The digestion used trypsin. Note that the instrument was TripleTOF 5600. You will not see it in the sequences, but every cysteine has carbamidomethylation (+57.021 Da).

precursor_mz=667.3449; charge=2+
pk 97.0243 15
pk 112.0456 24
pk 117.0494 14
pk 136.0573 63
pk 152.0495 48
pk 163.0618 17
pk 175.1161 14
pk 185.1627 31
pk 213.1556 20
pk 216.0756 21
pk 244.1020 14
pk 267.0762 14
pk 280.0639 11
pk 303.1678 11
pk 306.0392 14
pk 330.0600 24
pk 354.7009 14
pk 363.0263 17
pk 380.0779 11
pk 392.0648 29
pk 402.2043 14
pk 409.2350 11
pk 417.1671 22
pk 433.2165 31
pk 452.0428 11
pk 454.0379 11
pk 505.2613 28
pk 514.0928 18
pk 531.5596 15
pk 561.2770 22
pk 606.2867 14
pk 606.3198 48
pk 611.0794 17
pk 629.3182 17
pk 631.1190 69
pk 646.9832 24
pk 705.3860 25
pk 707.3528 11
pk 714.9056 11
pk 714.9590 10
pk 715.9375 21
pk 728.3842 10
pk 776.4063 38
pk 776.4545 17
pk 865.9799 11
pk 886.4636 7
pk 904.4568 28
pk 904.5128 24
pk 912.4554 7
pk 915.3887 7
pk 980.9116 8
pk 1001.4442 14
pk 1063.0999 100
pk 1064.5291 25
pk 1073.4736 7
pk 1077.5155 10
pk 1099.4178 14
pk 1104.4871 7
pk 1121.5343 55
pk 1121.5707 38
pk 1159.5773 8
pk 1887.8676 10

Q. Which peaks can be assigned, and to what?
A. {"175.1161": "y(1) +R", "505.2613": "y(4) +CVA", "606.3198": "y(5) +T", "705.3860": "y(6) +V", "776.4063": "y(7) +A", "904.4568": "y(8) +Q", "1064.5291": "y(9) +C", "1121.5343": "y(10) +G", "561.2770": "y(10) 2+", "213.1556": "b(2) +VL", "629.3182": "b(6)", "728.3842": "b(7) +V", "1159.5773": "b(11)", "886.4636": "y(8)-H2O", "1104.4871": "y(10)-NH3", "185.1627": "a(2)"}

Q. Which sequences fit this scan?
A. VLGCQAVTCVAR, 99%

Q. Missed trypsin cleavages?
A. None.